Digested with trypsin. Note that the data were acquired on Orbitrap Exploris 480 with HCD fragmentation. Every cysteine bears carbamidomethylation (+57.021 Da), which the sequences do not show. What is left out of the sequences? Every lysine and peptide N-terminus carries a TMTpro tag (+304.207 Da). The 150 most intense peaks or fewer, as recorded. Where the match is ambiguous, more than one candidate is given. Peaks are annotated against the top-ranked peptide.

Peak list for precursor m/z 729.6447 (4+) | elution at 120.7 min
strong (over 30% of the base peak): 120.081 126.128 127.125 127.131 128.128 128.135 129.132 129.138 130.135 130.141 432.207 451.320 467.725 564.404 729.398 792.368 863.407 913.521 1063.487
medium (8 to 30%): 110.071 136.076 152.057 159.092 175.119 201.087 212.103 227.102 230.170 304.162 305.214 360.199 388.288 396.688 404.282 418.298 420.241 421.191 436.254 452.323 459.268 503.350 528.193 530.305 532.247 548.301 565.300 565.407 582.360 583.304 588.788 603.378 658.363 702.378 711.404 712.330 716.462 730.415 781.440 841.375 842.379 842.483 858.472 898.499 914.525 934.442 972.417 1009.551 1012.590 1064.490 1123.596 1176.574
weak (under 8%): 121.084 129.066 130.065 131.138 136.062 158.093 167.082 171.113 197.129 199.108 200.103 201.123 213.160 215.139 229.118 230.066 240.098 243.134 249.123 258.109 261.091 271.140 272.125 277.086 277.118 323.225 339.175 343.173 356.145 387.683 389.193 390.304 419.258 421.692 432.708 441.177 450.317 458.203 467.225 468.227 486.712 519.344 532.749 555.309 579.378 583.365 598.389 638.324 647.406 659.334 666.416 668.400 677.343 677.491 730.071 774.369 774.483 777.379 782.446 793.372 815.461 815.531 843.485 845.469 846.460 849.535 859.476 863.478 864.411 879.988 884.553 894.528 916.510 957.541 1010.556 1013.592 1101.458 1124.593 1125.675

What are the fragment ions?
y1 +K 451.32
y2 +L 564.40
y3 +I 677.49
y5 +GD 849.54
b1 +V 404.28
b2 +V 503.35
b3 +Y 666.42
b4 +D 781.44
b5 +L 894.53
b6 +D 1009.55
b7 +N 1123.60
imm. Y 136.08
tag ion 305.21
reporter ion 126.13
reporter ion 127.13
reporter ion 127.13
reporter ion 128.13
reporter ion 128.14
reporter ion 129.13
reporter ion 129.14
reporter ion 130.14
reporter ion 130.14
reporter ion 131.14
y1 M+1 452.32
y2 M+1 565.41
b4 M+1 782.45
b6 M+1 1010.56
b7 M+1 1124.59

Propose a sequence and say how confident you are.
#1 VVYDLDNPNYTIPEEGDILK, 0.99
Probably mixed in: NEEDAAELVALAQAVNAR (3+, m/z 730.06): y1 175.12, y3 360.20, y4 459.27, y5 530.31, b2 548.30, y6 658.36, b3 677.34, y7 729.40, b4 792.37, y8 842.48, b5 863.41, y9 913.52, b6 934.44, y10 1012.59, b7 1063.49, y11 1125.68, b8 1176.57